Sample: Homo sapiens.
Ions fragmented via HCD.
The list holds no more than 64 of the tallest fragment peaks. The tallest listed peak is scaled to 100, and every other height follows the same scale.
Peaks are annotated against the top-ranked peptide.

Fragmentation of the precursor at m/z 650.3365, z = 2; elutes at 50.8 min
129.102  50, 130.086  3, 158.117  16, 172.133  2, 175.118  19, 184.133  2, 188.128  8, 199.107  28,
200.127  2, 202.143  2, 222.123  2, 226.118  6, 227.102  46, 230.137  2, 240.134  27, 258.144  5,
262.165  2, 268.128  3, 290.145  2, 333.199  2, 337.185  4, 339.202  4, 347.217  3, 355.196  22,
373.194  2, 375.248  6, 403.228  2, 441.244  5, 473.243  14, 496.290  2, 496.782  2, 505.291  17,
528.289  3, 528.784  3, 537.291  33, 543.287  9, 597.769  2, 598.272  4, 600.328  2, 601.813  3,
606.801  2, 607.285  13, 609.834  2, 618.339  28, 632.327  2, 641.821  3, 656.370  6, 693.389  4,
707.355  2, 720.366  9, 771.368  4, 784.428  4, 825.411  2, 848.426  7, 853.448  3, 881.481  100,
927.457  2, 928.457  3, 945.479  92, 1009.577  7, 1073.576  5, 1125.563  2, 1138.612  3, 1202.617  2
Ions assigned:
- 175.118: y1 +R
- 290.145: y2 +D
- 403.228: y3 +I
- 607.285: y5 +GM[Oxidation]
- 720.366: y6 +L
- 848.426: y7 +Q
- 945.479: y8 +P
- 473.243: y8^2+
- 1073.576: y9 +K
- 537.291: y9^2+
- 1202.617: y10 +E
- 601.813: y10^2+
- 227.102: b2 +PE
- 355.196: b3 +K
- 693.389: b6 +PQL
- 1125.563: b10
- 543.287: y5-64
- 656.370: y6-64
- 784.428: y7-64
- 881.481: y8-64
- 928.457: y8-17
- 441.244: y8-64^2+
- 1009.577: y9-64
- 505.291: y9-64^2+
- 528.289: y9-18^2+
- 1138.612: y10-64
- 337.185: b3-18
- 199.107: a2
- 618.339: prec-64^2+
- 641.821: prec-17^2+
- 226.118: int PQ
- 240.134: int EK-18
- 258.144: int EK
- 339.202: int PQL
Best hit: PEKPQLGM[Oxidation]IDR
Reliability: confident
Mods: oxidation on M8 | Monoisotopic mass: 1298.6653 Da | Mass error: -5.2 ppm | Backbone bonds with an ion: 9 of 10 | Taxon: Homo sapiens | Measured neutral mass: 1298.658 Da | Order not fixed by the main ion series: G7-M8